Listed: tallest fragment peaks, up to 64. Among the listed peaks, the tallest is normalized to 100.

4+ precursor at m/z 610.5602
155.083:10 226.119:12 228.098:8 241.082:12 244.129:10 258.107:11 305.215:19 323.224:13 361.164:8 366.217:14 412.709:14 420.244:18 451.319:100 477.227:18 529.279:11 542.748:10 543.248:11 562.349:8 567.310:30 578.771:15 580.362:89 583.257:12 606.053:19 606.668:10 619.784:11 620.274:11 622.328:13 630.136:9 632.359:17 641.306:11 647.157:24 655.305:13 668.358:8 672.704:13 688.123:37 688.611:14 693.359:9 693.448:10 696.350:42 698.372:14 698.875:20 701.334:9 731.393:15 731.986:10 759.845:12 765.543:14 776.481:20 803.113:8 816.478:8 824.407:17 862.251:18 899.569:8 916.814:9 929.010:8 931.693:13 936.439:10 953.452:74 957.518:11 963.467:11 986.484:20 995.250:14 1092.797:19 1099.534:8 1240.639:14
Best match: [+304.2071]-DFEQEMATAASSSSLEK[+304.2071] [near certain]
PTMs: a TMTpro tag on the N-terminus and a TMTpro tag on K17
Cleavages seen: 8 of 16
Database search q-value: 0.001
Neutral mass: 2438.212 Da
Specificity: one end was not made by the enzyme
Order not shown by the fragments: M6-S14
Annotated peaks: 226.119 = ATA-H2O internal; 244.129 = ATA internal; 305.215 = cleaved tag; 420.244 = b1; 451.319 = y1; 562.349 = y2-H2O; 567.310 = b2; 580.362 = y2; 606.053 = precursor-H2O++++; 668.358 = a3; 693.448 = y3; 696.350 = b3; 824.407 = b4; 936.439 = b5-NH3; 953.452 = b5

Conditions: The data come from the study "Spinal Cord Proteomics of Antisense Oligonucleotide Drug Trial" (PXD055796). Species sampled: Homo sapiens. Experimental condition: run type: fraction series; material: spinal cord tissue; extract: high-pH reversed-phase peptide fraction; fraction: 56. Digest: trypsin. MS2 spectra: HCD, acquired on Orbitrap Astral.